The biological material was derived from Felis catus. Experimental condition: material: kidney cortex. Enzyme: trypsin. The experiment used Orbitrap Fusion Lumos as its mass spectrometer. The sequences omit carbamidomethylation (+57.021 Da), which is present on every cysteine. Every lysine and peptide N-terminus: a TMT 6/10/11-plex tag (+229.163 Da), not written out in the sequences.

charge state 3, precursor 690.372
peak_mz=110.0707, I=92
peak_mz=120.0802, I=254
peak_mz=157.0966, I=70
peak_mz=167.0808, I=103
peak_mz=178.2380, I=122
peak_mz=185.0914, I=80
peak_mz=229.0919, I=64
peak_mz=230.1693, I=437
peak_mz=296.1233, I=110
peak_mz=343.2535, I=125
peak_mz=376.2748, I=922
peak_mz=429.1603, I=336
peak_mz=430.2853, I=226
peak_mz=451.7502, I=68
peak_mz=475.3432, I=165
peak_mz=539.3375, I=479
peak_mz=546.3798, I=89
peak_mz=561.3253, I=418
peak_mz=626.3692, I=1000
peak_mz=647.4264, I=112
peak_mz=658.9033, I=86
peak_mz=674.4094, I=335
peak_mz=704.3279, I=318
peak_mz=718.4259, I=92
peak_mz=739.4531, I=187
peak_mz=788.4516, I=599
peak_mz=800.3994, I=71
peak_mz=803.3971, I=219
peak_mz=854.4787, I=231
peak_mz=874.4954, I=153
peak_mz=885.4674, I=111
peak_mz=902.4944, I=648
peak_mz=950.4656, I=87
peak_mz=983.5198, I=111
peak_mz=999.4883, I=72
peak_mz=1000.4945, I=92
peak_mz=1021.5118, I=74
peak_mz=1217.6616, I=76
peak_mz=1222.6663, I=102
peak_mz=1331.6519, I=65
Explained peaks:
mz,ion
376.2748,y1 +K
539.3375,y2 +Y
626.3692,y3 +S
739.4531,y4 +I
854.4787,y5 +D
983.5198,y6 +E
343.2535,b1 +I
430.2853,b2 +S
561.3253,b3 +M
674.4094,b4 +I
788.4516,b5 +N
902.4944,b6 +N
885.4674,b6-NH3
874.4954,a6
157.0966,internal-PS-CO
167.0808,internal-PS-H2O
185.0914,internal-PS
229.0919,internal-NN
429.1603,internal-PSED
230.1693,whole tag
Peptide: ISMINNPSEDISYK
P(correct): 99%
Explained intensity: 74%
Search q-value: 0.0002
Source protein: UDP-glucose glycoprotein glucosyltransferase 1 (UGGT1, A0ABI7YAP5)
Species: Felis catus
Neutral mass: 2068.094 Da
Order not fixed by the main ion series: P7-S8